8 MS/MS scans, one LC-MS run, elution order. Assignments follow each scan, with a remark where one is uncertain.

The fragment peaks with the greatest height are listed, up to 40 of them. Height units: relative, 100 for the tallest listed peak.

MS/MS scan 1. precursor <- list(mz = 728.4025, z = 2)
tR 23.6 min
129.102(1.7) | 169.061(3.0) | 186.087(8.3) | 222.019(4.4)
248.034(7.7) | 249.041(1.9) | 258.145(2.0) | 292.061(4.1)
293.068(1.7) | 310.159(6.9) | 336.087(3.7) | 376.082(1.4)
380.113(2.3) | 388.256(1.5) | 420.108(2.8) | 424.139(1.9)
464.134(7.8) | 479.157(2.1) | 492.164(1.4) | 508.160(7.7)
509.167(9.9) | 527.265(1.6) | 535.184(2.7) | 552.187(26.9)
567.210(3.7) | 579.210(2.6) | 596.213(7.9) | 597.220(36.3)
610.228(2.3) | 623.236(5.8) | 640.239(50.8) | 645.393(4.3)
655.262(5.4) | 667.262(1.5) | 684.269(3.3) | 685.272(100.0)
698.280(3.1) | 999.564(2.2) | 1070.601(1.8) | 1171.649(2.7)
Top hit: GQVTAK(bio)GSILQK
Match probability: 0.40
Other contenders: none found
Fragment assignments:
129.102(1.7) [y1-H2O] | 169.061(3.0) [b2-NH3] | 186.087(8.3) [b2] | 222.019(4.4) [unassigned]
248.034(7.7) [unassigned] | 249.041(1.9) [unassigned] | 258.145(2.0) [y2-NH3] | 292.061(4.1) [unassigned]
293.068(1.7) [unassigned] | 310.159(6.9) [unassigned] | 336.087(3.7) [unassigned] | 376.082(1.4) [unassigned]
380.113(2.3) [unassigned] | 388.256(1.5) [y3] | 420.108(2.8) [unassigned] | 424.139(1.9) [unassigned]
464.134(7.8) [unassigned] | 479.157(2.1) [unassigned] | 492.164(1.4) [unassigned] | 508.160(7.7) [unassigned]
509.167(9.9) [unassigned] | 527.265(1.6) [unassigned] | 535.184(2.7) [unassigned] | 552.187(26.9) [unassigned]
567.210(3.7) [unassigned] | 579.210(2.6) [unassigned] | 596.213(7.9) [unassigned] | 597.220(36.3) [unassigned]
610.228(2.3) [unassigned] | 623.236(5.8) [unassigned] | 640.239(50.8) [unassigned] | 645.393(4.3) [y6]
655.262(5.4) [unassigned] | 667.262(1.5) [unassigned] | 684.269(3.3) [unassigned] | 685.272(100.0) [unassigned]
698.280(3.1) [unassigned] | 999.564(2.2) [y7] | 1070.601(1.8) [y8] | 1171.649(2.7) [y9]

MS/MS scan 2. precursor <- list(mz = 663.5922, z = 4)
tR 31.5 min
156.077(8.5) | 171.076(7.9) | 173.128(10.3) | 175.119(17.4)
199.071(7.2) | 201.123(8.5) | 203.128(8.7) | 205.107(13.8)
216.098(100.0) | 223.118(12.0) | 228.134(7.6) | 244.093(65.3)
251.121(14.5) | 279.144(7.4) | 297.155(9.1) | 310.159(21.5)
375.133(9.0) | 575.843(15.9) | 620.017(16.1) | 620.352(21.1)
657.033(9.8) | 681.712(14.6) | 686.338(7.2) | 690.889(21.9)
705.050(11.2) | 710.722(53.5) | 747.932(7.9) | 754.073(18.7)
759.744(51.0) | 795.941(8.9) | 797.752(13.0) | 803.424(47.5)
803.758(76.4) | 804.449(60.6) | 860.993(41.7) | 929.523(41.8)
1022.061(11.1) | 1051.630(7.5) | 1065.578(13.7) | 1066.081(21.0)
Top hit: (cam)-DAMFSGQHINITENRAVLHTALR
Match probability: 0.20
Other contenders: D(cam)AMFSGQHINITENRAVLHTALR, probability 0.10
Fragment assignments (best match):
156.077(8.5) [unassigned] | 171.076(7.9) [unassigned] | 173.128(10.3) [unassigned] | 175.119(17.4) [y1]
199.071(7.2) [unassigned] | 201.123(8.5) [unassigned] | 203.128(8.7) [unassigned] | 205.107(13.8) [unassigned]
216.098(100.0) [a2] | 223.118(12.0) [unassigned] | 228.134(7.6) [int IN] | 244.093(65.3) [b2]
251.121(14.5) [unassigned] | 279.144(7.4) [unassigned] | 297.155(9.1) [unassigned] | 310.159(21.5) [unassigned]
375.133(9.0) [b3] | 575.843(15.9) [y10²⁺] | 620.017(16.1) [y16³⁺] | 620.352(21.1) [y16³⁺ 13C]
657.033(9.8) [unassigned] | 681.712(14.6) [y18³⁺] | 686.338(7.2) [unassigned] | 690.889(21.9) [y12²⁺]
705.050(11.2) [unassigned] | 710.722(53.5) [y19³⁺] | 747.932(7.9) [unassigned] | 754.073(18.7) [unassigned]
759.744(51.0) [y20³⁺] | 795.941(8.9) [y14-NH3²⁺] | 797.752(13.0) [unassigned] | 803.424(47.5) [y21³⁺]
803.758(76.4) [y21³⁺ 13C] | 804.449(60.6) [y14²⁺] | 860.993(41.7) [y15²⁺] | 929.523(41.8) [y16²⁺]
1022.061(11.1) [y18²⁺] | 1051.630(7.5) [unassigned] | 1065.578(13.7) [y19²⁺] | 1066.081(21.0) [y19²⁺ 13C]

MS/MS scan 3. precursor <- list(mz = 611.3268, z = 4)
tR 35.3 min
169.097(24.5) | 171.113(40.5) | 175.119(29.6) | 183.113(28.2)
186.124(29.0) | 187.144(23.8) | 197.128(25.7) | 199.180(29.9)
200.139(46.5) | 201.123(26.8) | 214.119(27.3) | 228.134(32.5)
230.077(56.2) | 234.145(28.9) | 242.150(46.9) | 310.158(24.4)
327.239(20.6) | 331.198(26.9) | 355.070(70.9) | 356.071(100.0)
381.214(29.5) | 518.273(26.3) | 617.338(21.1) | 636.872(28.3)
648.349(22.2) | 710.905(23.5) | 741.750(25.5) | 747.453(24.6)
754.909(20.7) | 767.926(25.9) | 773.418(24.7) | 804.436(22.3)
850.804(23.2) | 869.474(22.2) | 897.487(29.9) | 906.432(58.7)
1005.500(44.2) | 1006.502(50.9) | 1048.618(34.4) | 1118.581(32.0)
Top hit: IGAIYEGTTNMQLSTIAKC(cam)IKK as its M+2 isotope
Match probability: 0.55
Other contenders: IGAIYEGTTN(deam)MQLSTIAKC(cam)IKK as its M+1 isotope, probability 0.30
Fragment assignments (best match):
169.097(24.5) [unassigned] | 171.113(40.5) [b2] | 175.119(29.6) [unassigned] | 183.113(28.2) [unassigned]
186.124(29.0) [unassigned] | 187.144(23.8) [unassigned] | 197.128(25.7) [unassigned] | 199.180(29.9) [unassigned]
200.139(46.5) [unassigned] | 201.123(26.8) [unassigned] | 214.119(27.3) [unassigned] | 228.134(32.5) [unassigned]
230.077(56.2) [unassigned] | 234.145(28.9) [unassigned] | 242.150(46.9) [b3] | 310.158(24.4) [unassigned]
327.239(20.6) [unassigned] | 331.198(26.9) [unassigned] | 355.070(70.9) [unassigned] | 356.071(100.0) [unassigned]
381.214(29.5) [unassigned] | 518.273(26.3) [unassigned] | 617.338(21.1) [unassigned] | 636.872(28.3) [y11-NH3²⁺]
648.349(22.2) [unassigned] | 710.905(23.5) [y12²⁺] | 741.750(25.5) [unassigned] | 747.453(24.6) [y6]
754.909(20.7) [unassigned] | 767.926(25.9) [y13²⁺] | 773.418(24.7) [unassigned] | 804.436(22.3) [unassigned]
850.804(23.2) [unassigned] | 869.474(22.2) [unassigned] | 897.487(29.9) [y16²⁺] | 906.432(58.7) [unassigned]
1005.500(44.2) [unassigned] | 1006.502(50.9) [unassigned] | 1048.618(34.4) [y9] | 1118.581(32.0) [unassigned]

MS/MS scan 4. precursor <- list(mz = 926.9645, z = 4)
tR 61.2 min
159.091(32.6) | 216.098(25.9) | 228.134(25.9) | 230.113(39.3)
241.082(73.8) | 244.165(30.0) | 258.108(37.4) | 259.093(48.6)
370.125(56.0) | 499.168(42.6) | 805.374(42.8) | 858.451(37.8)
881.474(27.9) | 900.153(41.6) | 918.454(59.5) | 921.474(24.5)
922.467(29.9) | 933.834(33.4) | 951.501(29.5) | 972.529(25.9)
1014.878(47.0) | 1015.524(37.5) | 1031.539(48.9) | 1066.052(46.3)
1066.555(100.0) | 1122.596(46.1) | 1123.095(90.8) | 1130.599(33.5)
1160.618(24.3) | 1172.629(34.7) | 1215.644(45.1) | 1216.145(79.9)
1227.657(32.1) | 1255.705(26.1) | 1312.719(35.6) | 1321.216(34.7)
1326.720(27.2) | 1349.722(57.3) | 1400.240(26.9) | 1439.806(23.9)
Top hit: QEEEEFNTGPLSVLTQSVKNNTQVLINC(cam)RNNK as its M+1 isotope
Match probability: 0.85
Other contenders: none found
Bonds covered: 11 of 31 | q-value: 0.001 | From protein: Probable small nuclear ribonucleoprotein Sm D2 (SmD2, Q9VI10)
Fragment assignments:
159.091(32.6) [unassigned] | 216.098(25.9) [int NT] | 228.134(25.9) [int QV] | 230.113(39.3) [a2]
241.082(73.8) [b2-NH3] | 244.165(30.0) [unassigned] | 258.108(37.4) [b2] | 259.093(48.6) [int EE]
370.125(56.0) [b3-NH3] | 499.168(42.6) [b4-NH3] | 805.374(42.8) [y6] | 858.451(37.8) [y14²⁺]
881.474(27.9) [unassigned] | 900.153(41.6) [unassigned] | 918.454(59.5) [y7] | 921.474(24.5) [unassigned]
922.467(29.9) [unassigned] | 933.834(33.4) [unassigned] | 951.501(29.5) [y16²⁺] | 972.529(25.9) [unassigned]
1014.878(47.0) [unassigned] | 1015.524(37.5) [y17²⁺] | 1031.539(48.9) [y8] | 1066.052(46.3) [y18²⁺]
1066.555(100.0) [y18²⁺ 13C] | 1122.596(46.1) [y19²⁺] | 1123.095(90.8) [y19²⁺ 13C] | 1130.599(33.5) [y9]
1160.618(24.3) [unassigned] | 1172.629(34.7) [unassigned] | 1215.644(45.1) [y21²⁺] | 1216.145(79.9) [y21²⁺ 13C]
1227.657(32.1) [unassigned] | 1255.705(26.1) [unassigned] | 1312.719(35.6) [unassigned] | 1321.216(34.7) [unassigned]
1326.720(27.2) [unassigned] | 1349.722(57.3) [unassigned] | 1400.240(26.9) [unassigned] | 1439.806(23.9) [unassigned]

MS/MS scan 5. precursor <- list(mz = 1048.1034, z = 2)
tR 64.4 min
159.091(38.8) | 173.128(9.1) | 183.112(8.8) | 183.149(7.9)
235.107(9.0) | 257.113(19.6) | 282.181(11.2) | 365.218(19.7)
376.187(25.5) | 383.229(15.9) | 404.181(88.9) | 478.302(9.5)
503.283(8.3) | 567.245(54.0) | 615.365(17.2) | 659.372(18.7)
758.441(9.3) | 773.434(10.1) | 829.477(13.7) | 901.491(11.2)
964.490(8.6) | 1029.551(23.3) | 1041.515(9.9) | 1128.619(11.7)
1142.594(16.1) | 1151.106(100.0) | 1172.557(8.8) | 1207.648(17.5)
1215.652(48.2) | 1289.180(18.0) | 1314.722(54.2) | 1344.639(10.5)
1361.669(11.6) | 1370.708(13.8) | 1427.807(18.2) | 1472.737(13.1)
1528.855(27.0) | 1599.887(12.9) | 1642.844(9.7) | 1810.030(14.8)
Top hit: TALPLATIVSVQQGTPMLVR
Match probability: 0.99
Other contenders: none found
Bonds covered: 12 of 19 | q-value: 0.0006 | From protein: Uridine 5'-monophosphate synthase (r-l, Q01637)
Fragment assignments:
159.091(38.8) [unassigned] | 173.128(9.1) [unassigned] | 183.112(8.8) [unassigned] | 183.149(7.9) [unassigned]
235.107(9.0) [unassigned] | 257.113(19.6) [unassigned] | 282.181(11.2) [int ALP] | 365.218(19.7) [b4-H2O]
376.187(25.5) [unassigned] | 383.229(15.9) [b4] | 404.181(88.9) [unassigned] | 478.302(9.5) [b5-H2O]
503.283(8.3) [unassigned] | 567.245(54.0) [unassigned] | 615.365(17.2) [y5] | 659.372(18.7) [unassigned]
758.441(9.3) [unassigned] | 773.434(10.1) [y7] | 829.477(13.7) [unassigned] | 901.491(11.2) [y8]
964.490(8.6) [unassigned] | 1029.551(23.3) [y9] | 1041.515(9.9) [unassigned] | 1128.619(11.7) [y10]
1142.594(16.1) [unassigned] | 1151.106(100.0) [unassigned] | 1172.557(8.8) [unassigned] | 1207.648(17.5) [unassigned]
1215.652(48.2) [y11] | 1289.180(18.0) [unassigned] | 1314.722(54.2) [y12] | 1344.639(10.5) [unassigned]
1361.669(11.6) [unassigned] | 1370.708(13.8) [unassigned] | 1427.807(18.2) [y13] | 1472.737(13.1) [unassigned]
1528.855(27.0) [y14] | 1599.887(12.9) [y15] | 1642.844(9.7) [unassigned] | 1810.030(14.8) [y17]

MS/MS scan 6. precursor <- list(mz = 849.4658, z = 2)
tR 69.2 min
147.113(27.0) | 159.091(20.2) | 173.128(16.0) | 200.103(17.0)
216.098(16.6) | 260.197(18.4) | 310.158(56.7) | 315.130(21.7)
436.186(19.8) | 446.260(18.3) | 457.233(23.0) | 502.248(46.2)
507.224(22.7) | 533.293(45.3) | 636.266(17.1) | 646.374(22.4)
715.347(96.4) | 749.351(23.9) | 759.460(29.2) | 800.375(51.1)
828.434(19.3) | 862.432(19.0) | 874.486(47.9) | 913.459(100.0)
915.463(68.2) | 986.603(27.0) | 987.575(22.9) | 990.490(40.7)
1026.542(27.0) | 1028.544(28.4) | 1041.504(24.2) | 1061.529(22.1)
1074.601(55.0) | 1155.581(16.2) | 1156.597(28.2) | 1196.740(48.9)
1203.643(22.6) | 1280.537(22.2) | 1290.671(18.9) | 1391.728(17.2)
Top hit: TNDGNPLGLQLLMLAK
Match probability: 0.55
Other contenders: none found
Fragment assignments:
147.113(27.0) [y1] | 159.091(20.2) [unassigned] | 173.128(16.0) [unassigned] | 200.103(17.0) [unassigned]
216.098(16.6) [b2] | 260.197(18.4) [unassigned] | 310.158(56.7) [unassigned] | 315.130(21.7) [unassigned]
436.186(19.8) [unassigned] | 446.260(18.3) [unassigned] | 457.233(23.0) [unassigned] | 502.248(46.2) [unassigned]
507.224(22.7) [unassigned] | 533.293(45.3) [unassigned] | 636.266(17.1) [unassigned] | 646.374(22.4) [unassigned]
715.347(96.4) [unassigned] | 749.351(23.9) [unassigned] | 759.460(29.2) [unassigned] | 800.375(51.1) [unassigned]
828.434(19.3) [unassigned] | 862.432(19.0) [unassigned] | 874.486(47.9) [unassigned] | 913.459(100.0) [unassigned]
915.463(68.2) [unassigned] | 986.603(27.0) [y9] | 987.575(22.9) [unassigned] | 990.490(40.7) [unassigned]
1026.542(27.0) [unassigned] | 1028.544(28.4) [unassigned] | 1041.504(24.2) [unassigned] | 1061.529(22.1) [unassigned]
1074.601(55.0) [unassigned] | 1155.581(16.2) [unassigned] | 1156.597(28.2) [unassigned] | 1196.740(48.9) [y11]
1203.643(22.6) [unassigned] | 1280.537(22.2) [unassigned] | 1290.671(18.9) [unassigned] | 1391.728(17.2) [unassigned]

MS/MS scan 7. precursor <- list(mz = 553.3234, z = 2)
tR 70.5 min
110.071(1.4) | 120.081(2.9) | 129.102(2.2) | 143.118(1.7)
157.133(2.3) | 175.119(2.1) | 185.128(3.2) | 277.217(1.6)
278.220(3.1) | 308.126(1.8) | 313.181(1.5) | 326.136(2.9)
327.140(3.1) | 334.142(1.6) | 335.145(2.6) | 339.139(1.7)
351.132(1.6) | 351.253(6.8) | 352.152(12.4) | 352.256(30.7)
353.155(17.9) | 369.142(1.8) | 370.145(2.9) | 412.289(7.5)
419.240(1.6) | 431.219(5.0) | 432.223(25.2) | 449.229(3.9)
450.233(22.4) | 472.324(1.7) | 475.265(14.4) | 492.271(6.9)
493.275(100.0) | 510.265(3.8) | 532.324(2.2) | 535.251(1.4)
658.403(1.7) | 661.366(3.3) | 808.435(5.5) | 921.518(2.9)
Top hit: LALFELPFR
Match probability: 0.90
Other contenders: none found
Bonds covered: 6 of 8 | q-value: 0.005 | From protein: Adipocyte plasma membrane-associated protein Hemomucin (Hmu, Q9VB46)
Fragment assignments:
110.071(1.4) [unassigned] | 120.081(2.9) [imm(F)] | 129.102(2.2) [unassigned] | 143.118(1.7) [unassigned]
157.133(2.3) [a2] | 175.119(2.1) [y1] | 185.128(3.2) [b2] | 277.217(1.6) [unassigned]
278.220(3.1) [unassigned] | 308.126(1.8) [unassigned] | 313.181(1.5) [unassigned] | 326.136(2.9) [unassigned]
327.140(3.1) [unassigned] | 334.142(1.6) [unassigned] | 335.145(2.6) [unassigned] | 339.139(1.7) [unassigned]
351.132(1.6) [unassigned] | 351.253(6.8) [unassigned] | 352.152(12.4) [unassigned] | 352.256(30.7) [unassigned]
353.155(17.9) [unassigned] | 369.142(1.8) [unassigned] | 370.145(2.9) [unassigned] | 412.289(7.5) [unassigned]
419.240(1.6) [y3] | 431.219(5.0) [unassigned] | 432.223(25.2) [unassigned] | 449.229(3.9) [unassigned]
450.233(22.4) [unassigned] | 472.324(1.7) [unassigned] | 475.265(14.4) [unassigned] | 492.271(6.9) [unassigned]
493.275(100.0) [unassigned] | 510.265(3.8) [unassigned] | 532.324(2.2) [y4] | 535.251(1.4) [unassigned]
658.403(1.7) [unassigned] | 661.366(3.3) [y5] | 808.435(5.5) [y6] | 921.518(2.9) [y7]

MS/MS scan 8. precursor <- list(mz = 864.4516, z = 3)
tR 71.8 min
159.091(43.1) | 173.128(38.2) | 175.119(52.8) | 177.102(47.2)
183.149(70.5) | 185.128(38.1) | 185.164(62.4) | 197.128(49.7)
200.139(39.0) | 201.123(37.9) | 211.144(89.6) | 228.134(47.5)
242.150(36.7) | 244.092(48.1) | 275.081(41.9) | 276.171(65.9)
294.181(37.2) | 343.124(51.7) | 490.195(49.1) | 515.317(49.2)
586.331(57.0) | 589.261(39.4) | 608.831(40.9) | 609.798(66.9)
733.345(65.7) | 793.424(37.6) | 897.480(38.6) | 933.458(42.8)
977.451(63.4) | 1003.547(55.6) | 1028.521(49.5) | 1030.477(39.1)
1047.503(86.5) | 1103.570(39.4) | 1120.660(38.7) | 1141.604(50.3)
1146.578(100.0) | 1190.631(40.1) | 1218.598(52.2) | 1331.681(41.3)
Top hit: DPRIFTSC(cam)LQLLVNSIDANNTAK as its M+1 isotope
Match probability: 0.90
Other contenders: none found
Bonds covered: 8 of 22 | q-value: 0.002 | From protein: Condensin complex subunit 1 (Cap-D2, Q9VAJ1)
Fragment assignments:
159.091(43.1) [unassigned] | 173.128(38.2) [unassigned] | 175.119(52.8) [unassigned] | 177.102(47.2) [unassigned]
183.149(70.5) [unassigned] | 185.128(38.1) [unassigned] | 185.164(62.4) [unassigned] | 197.128(49.7) [unassigned]
200.139(39.0) [y2-H2O] | 201.123(37.9) [y2-NH3] | 211.144(89.6) [unassigned] | 228.134(47.5) [unassigned]
242.150(36.7) [unassigned] | 244.092(48.1) [unassigned] | 275.081(41.9) [unassigned] | 276.171(65.9) [unassigned]
294.181(37.2) [unassigned] | 343.124(51.7) [unassigned] | 490.195(49.1) [unassigned] | 515.317(49.2) [unassigned]
586.331(57.0) [unassigned] | 589.261(39.4) [unassigned] | 608.831(40.9) [unassigned] | 609.798(66.9) [b10²⁺]
733.345(65.7) [y7] | 793.424(37.6) [y21³⁺] | 897.480(38.6) [unassigned] | 933.458(42.8) [y9]
977.451(63.4) [b8] | 1003.547(55.6) [unassigned] | 1028.521(49.5) [unassigned] | 1030.477(39.1) [y10-NH3]
1047.503(86.5) [y10] | 1103.570(39.4) [unassigned] | 1120.660(38.7) [unassigned] | 1141.604(50.3) [unassigned]
1146.578(100.0) [y11] | 1190.631(40.1) [unassigned] | 1218.598(52.2) [b10] | 1331.681(41.3) [b11]

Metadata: Sample origin: Drosophila melanogaster. The sample: material: ovary; genotype: transgenic Zucchini-TurboID; treatment: bait: Zucchini-TurboID; extract: streptavidin-enriched biotinylated peptides. Proteolytic enzyme: trypsin. Acquired on Orbitrap Eclipse with HCD.